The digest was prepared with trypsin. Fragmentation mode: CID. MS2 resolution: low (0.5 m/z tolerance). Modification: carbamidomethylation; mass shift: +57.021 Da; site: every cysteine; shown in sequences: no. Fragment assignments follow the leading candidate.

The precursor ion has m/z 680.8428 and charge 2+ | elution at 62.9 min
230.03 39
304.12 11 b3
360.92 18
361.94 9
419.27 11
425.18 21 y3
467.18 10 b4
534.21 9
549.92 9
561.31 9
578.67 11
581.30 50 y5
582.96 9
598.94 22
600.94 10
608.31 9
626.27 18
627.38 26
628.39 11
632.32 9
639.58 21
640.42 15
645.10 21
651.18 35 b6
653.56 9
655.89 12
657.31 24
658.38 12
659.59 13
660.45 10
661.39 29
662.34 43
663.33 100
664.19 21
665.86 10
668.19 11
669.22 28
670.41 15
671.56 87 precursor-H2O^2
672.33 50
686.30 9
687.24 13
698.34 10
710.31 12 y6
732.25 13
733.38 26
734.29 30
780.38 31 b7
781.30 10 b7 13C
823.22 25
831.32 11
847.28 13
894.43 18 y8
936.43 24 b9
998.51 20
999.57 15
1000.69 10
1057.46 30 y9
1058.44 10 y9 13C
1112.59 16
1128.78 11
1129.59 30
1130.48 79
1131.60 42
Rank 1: GFVYALEGVYDK (confidence 0.99)
PTMs: none | Monoisotopic mass: 1359.6711 Da | Error: -0.0 ppm | Share of listed intensity explained: 25% | Bond coverage: 5 of 11 | Precursor neutral mass: 1359.671 Da